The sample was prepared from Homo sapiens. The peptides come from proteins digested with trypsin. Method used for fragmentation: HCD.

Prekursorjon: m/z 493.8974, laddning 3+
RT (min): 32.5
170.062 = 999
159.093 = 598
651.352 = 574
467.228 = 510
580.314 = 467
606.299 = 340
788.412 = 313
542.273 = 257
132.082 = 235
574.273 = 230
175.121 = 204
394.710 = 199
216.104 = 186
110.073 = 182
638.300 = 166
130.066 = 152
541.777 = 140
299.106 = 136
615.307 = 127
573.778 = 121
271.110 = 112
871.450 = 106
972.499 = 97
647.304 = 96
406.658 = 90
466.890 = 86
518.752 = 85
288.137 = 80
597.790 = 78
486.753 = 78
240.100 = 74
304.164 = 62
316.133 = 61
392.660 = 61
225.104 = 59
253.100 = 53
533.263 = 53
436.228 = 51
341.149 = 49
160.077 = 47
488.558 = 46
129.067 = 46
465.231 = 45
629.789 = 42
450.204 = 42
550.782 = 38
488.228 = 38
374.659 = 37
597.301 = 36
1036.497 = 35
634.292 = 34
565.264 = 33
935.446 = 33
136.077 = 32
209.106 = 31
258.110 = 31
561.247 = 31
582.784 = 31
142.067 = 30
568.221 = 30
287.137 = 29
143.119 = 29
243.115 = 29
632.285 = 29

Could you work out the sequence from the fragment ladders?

In neutral form, the 3+ precursor at m/z 493.8974 has a mass of 1478.670 Da.

Series: y; read from: C-terminus; start: water plus a proton (19.018):
y1 175.121: +156.103 = R
y2 304.164: +129.043 = E
y3 467.228: +163.064 = Y
y4 580.314: +113.086 = L/I
y5 651.352: +71.038 = A
y6 788.412: +137.060 = H
y7 935.446: +147.034 = M(+15.99)
y8 1036.497: +101.051 = T
MH+ minus the last y ion: 443.18 = an unassigned stretch

Together the steps give <gap 443.18>TM[Oxidation]HALYER, with each open stretch written as its mass. Leu and Ile weigh the same, so both are written L.

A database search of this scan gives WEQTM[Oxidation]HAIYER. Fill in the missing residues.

443.18: WEQ, 443.180 by calculation
Calculated mass 1478.661 Da; observed 1478.670 Da.

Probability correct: 0.99
Fragment ions: 159.093 W immonium; 651.352 y5; 467.228 y3; 580.314 y4; 788.412 y6; 574.273 y9-NH3++; 175.121 y1; 394.710 y6++; 110.073 H immonium; 638.300 y10-H2O++; 615.307 y10-CH4SO++; 573.778 y9-H2O++; 871.450 y7-CH4SO; 972.499 y8-CH4SO; 647.304 y10++; 406.658 b6-NH3++; 518.752 y8++; 288.137 a2; 486.753 y8-CH4SO++; 240.100 int EQ-H2O; 304.164 y2; 316.133 b2; 488.558 parent-NH3+++ M+1; 450.204 y3-NH3; 550.782 y9-CH4SO++; 488.228 parent-NH3+++; 1036.497 y8; 935.446 y7; 136.077 Y immonium; 209.106 int HA; 258.110 int EQ; 582.784 y9++; 287.137 y2-NH3